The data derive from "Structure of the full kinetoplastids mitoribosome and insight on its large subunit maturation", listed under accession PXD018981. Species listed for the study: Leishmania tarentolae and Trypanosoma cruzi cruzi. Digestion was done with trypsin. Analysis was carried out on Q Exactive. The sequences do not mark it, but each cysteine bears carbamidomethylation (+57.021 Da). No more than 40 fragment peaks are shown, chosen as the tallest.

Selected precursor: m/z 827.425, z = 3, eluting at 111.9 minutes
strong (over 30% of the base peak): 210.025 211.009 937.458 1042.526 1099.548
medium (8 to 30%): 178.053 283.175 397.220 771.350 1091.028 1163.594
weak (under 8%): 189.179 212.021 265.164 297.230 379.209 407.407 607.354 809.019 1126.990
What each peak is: {"b3-H2O": 265.16, "b3": 283.18, "b4-H2O": 379.21, "b4": 397.22, "b6": 607.35, "y6": 771.35, "y15^2+": 937.46, "y17^2+": 1042.53, "y18-NH3^2+": 1091.03, "y18^2+": 1099.55, "y19^2+": 1163.59}
Top candidate: GPKNPIPINRFNVFDAMQHER (90%)
PTMs: none; Calculated monoisotopic mass: 2479.2543 Da; Bonds covered: 5 of 20; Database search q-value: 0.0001; Order not shown by the fragments: G1-P2, P5-I6, P7-D15, A16-R21